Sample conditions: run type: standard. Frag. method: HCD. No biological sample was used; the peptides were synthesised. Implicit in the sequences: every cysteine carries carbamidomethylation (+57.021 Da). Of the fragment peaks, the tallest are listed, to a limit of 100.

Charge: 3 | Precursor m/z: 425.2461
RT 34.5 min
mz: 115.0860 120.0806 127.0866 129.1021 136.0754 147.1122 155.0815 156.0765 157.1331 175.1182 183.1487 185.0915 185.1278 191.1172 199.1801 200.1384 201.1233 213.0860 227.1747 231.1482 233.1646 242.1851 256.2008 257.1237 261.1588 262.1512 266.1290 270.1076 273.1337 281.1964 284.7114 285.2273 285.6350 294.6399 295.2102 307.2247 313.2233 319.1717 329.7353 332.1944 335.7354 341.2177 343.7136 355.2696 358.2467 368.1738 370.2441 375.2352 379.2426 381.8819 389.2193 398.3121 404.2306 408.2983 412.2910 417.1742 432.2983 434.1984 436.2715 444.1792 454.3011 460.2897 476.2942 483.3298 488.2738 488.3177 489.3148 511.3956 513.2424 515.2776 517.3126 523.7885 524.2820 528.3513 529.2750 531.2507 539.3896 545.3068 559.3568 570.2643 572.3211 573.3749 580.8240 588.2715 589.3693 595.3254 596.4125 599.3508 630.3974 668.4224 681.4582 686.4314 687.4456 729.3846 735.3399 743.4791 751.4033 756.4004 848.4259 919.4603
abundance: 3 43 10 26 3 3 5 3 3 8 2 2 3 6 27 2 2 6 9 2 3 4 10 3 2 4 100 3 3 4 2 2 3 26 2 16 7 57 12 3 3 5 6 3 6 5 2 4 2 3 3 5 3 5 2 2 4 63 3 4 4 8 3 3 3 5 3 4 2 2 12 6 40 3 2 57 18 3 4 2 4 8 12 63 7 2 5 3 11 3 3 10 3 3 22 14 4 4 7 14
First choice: LLKAIFGPDGSR [99%]
Mods: none | Precursor error: -2.0 ppm | Explained intensity: 71% | Cleavages seen: 11 of 11 | Order not fixed by the main ion series: none
Marked peaks: 120.0806 = imm F | 127.0866 = internal GP-CO | 155.0815 = internal GP | 157.1331 = internal AI-CO | 175.1182 = y1 | 185.0915 = internal PD-CO | 185.1278 = internal AI | 199.1801 = a2 | 200.1384 = internal KA | 213.0860 = internal PD | 227.1747 = b2 | 233.1646 = internal IF-CO | 242.1851 = internal LK | 257.1237 = y5-H2O^2 | 261.1588 = internal IF | 262.1512 = y2 | 266.1290 = y5^2 | 270.1076 = internal GPD | 285.6350 = y6-H2O^2 | 294.6399 = y6^2 | 313.2233 = internal LKA | 319.1717 = y3 | 332.1944 = internal AIF | 355.2696 = b3 | 368.1738 = y7^2 | 389.2193 = internal AIFG | 408.2983 = b4-H2O | 417.1742 = y4-NH3 | 434.1984 = y4 | 460.2897 = internal KAIF | 511.3956 = a5 | 513.2424 = y5-H2O | 515.2776 = y10-H2O^2 | 524.2820 = y10^2 | 531.2507 = y5 | 539.3896 = b5 | 570.2643 = y6-H2O | 580.8240 = y11^2 | 588.2715 = y6 | 735.3399 = y7 | 743.4791 = b7 | 848.4259 = y8 | 919.4603 = y9